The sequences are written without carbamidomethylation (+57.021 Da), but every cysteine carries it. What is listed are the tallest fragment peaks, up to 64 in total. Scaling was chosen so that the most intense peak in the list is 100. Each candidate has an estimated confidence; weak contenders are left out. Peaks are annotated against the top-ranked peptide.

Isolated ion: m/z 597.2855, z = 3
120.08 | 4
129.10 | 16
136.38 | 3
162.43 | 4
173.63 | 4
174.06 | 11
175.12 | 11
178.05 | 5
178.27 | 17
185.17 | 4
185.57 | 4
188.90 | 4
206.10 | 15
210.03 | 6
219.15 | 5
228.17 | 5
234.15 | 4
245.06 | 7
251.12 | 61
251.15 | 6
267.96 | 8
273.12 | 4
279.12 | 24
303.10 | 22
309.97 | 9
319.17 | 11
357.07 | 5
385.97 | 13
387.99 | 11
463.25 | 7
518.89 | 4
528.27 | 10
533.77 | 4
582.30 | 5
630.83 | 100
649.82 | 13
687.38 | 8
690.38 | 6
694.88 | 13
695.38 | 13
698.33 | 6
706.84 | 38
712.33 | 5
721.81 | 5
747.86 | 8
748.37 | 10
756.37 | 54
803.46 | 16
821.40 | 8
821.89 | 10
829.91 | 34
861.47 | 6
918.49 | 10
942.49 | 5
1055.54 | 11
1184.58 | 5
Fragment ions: y1 = 175.12, y3 = 463.25, y5 = 690.38, y6 = 803.46, y7 = 918.49, y8 = 1055.54, y8²⁺ = 528.27, y9 = 1184.58, y10²⁺ = 649.82, y11²⁺ = 706.84, y12²⁺ = 756.37, y13²⁺ = 829.91, b2 = 279.12, y11-NH3²⁺ = 698.33, y12-NH3²⁺ = 747.86, y13-NH3²⁺ = 821.40, a2 = 251.12, Imm-F = 120.08, y13-NH3²⁺ M+1 = 821.89
Best match: MFVNNEHDLQVCKR
Reliability: 99%
Lower-ranked matches: n/a
Monoisotopic mass: 1788.8400 Da | Mass error: -3.0 ppm | Intensity explained: 47% | Cleavages seen: 11 of 13 | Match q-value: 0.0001 | Taxon: Mus musculus | Observed mass: 1788.835 Da | Order not fixed by the main ion series: Q10-V11, C12-K13

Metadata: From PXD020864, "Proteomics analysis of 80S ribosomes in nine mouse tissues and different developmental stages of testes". Source species: Mus musculus. Experimental condition: material: brain; time: adult; extract: 80S ribosome (monosome) proteins. The peptides come from proteins digested with trypsin. The peptide ions were fragmented by HCD; the mass spectrometer was Orbitrap Fusion Lumos.